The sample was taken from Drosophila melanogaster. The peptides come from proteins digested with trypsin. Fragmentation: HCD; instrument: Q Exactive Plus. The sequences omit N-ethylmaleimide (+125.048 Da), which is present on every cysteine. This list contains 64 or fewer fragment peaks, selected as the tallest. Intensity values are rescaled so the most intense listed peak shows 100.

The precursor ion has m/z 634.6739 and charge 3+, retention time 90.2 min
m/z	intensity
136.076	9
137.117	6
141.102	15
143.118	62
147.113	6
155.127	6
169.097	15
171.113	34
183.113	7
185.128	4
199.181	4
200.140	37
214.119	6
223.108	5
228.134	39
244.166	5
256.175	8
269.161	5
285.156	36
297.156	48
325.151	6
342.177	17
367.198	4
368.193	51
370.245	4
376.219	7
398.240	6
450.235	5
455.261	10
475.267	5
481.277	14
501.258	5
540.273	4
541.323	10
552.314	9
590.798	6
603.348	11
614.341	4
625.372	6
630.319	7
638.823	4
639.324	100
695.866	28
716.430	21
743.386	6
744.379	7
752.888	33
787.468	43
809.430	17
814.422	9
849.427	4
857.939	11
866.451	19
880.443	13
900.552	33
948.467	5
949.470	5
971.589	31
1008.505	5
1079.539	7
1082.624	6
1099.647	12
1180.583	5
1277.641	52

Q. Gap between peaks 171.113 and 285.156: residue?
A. It works out to 114.043, which fits asparagine (N) (residue mass 114.043).

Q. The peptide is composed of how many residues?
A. The peptide has 17 residues.

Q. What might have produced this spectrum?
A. AVNLNLPTAQHELNMTK(+8.01)
Certainty: 99%

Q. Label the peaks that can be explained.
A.
639.32,y11^2
143.12,a2
1277.64,y11
228.13,int(NL)
200.14,int(NL-CO)
285.16,b3
171.11,b2
752.89,y13^2
695.87,y12^2
866.45,y15^2
809.43,y14^2
342.18,int(NLN)
880.44,y7
857.94,y15-NH3^2
455.26,int(NLNL)
256.18,y2
630.32,y11-H2O^2
744.38,y13-NH3^2
1079.54,y9
155.13,y1
743.39,y6
625.37,b6
398.24,b4
137.12,y1-H2O
590.80,y10^2
214.12,int(VN)
1008.51,y8
1180.58,y10
501.26,y4
540.27,y9^2
370.25,a4
614.34,y5

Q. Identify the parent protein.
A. Very long-chain specific acyl-CoA dehydrogenase, mitochondrial (CG7461-RB, C9QPI7), residues 577 to 593 (other genes whose proteins hold it: 1).

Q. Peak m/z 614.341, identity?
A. m/z 614.341: y5, the last 5 residues (LNMTK), charge 1+.

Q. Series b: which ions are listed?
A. b2, b3, b4 and b6.

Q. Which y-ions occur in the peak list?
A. y1, y2, y4, y5, y6, y7, y8, y9, y10, y11, y12, y13, y14 and y15.